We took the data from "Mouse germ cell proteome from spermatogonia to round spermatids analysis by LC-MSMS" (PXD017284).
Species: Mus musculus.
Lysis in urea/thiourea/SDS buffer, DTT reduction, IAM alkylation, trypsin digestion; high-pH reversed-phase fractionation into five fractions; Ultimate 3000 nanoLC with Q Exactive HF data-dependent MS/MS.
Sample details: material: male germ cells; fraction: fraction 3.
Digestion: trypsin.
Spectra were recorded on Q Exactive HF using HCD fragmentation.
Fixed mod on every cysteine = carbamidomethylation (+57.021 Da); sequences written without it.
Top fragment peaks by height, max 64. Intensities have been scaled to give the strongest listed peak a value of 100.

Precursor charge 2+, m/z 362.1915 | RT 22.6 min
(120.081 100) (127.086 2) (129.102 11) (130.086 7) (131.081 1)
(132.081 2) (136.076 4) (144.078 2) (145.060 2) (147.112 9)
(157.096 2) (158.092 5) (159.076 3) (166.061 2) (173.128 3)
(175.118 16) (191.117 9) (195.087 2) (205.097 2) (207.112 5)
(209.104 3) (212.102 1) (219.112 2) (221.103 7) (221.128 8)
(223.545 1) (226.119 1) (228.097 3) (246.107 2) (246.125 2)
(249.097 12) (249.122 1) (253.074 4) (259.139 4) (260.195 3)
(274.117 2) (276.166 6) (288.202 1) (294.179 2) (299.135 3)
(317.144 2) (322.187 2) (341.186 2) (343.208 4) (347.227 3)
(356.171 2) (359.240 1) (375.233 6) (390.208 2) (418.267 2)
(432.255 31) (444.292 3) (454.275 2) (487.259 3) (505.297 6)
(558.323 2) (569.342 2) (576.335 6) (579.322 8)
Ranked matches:
1. GSFGVTR (firm)
Mods: none; Explained intensity: 56%; Cleavages seen: 5 of 6; Protein match: Huntingtin (Htt, P42859); Organism: Mus musculus; Order not fixed by the main ion series: G1-S2
Fragment assignments: y1 175.118; y2 276.166; y3 375.233; y4 432.255; y5 579.322; b2 145.060; y1-NH3 158.092; y2-NH3 259.139; b3-H2O 274.117; GV-CO internal 129.102; GV internal 157.096; FG internal 205.097; imm(F) 120.081
Looks chimeric with: FASASIK (2+, m/z 362.20): y1 147.112; b2 219.112; y2 260.195; y3 347.227; y4 418.267; y5 505.297; y6 576.335